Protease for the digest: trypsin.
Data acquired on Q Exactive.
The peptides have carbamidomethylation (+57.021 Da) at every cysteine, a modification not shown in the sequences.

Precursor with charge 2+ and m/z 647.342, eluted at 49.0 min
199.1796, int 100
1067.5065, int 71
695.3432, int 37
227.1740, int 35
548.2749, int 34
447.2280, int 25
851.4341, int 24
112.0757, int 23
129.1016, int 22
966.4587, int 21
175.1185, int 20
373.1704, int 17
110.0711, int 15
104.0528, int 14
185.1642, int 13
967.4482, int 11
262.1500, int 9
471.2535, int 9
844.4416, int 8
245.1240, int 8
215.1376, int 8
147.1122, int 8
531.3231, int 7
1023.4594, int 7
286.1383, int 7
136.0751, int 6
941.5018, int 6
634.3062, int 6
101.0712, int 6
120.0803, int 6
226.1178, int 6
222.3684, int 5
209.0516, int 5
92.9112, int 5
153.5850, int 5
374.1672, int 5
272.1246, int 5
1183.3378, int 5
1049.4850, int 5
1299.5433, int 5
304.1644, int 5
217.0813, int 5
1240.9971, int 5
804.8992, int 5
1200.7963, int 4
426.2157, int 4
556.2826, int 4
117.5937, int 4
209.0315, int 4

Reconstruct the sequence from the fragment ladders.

Precursor m/z = 647.342, charge = 2+, neutral mass = 1292.669 Da.

y-ion series, C-terminus onward, starting at 19.018 (water plus a proton):
y1 175.1185: +156.1007 = R
y2 262.1500: +87.0315 = S
y4 447.2280: +185.0780 = a gap consistent with A + N, or G + Q
y5 548.2749: +101.0469 = T
y6 695.3432: +147.0683 = F
y? 851.4341: +156.0909 = a gap consistent with R, or G + V
y? 966.4587: +115.0246 = D
y? 1067.5065: +101.0478 = T
Mass difference, last y ion to MH+: 226.17 = a gap consistent with L/I + L/I

So far the sequence reads (226.17 Da)TD(156.0909 Da)FT(185.0780 Da)SR, with masses in place of the unread parts.

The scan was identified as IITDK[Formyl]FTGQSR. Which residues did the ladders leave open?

226.17 = II (calculated 226.168)
156.0909 = K[Formyl] (calculated 156.090)
185.0780 = GQ (calculated 185.080)
The whole peptide comes to 1292.672 Da, against 1292.669 measured.

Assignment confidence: probable, 90%
Matched peaks: 101.0712 [imm Q], 120.0803 [imm F], 175.1185 [y1], 199.1796 [a2], 215.1376 [internal IT], 217.0813 [internal TD], 227.1740 [b2], 245.1240 [y2-17], 262.1500 [y2], 272.1246 [internal DK[Formyl]], 304.1644 [internal K[Formyl]F], 373.1704 [internal TDK[Formyl]], 374.1672 [internal TGQS], 426.2157 [y7^2], 447.2280 [y4], 548.2749 [y5], 695.3432 [y6], 851.4341 [y7], 966.4587 [y8], 1067.5065 [y9]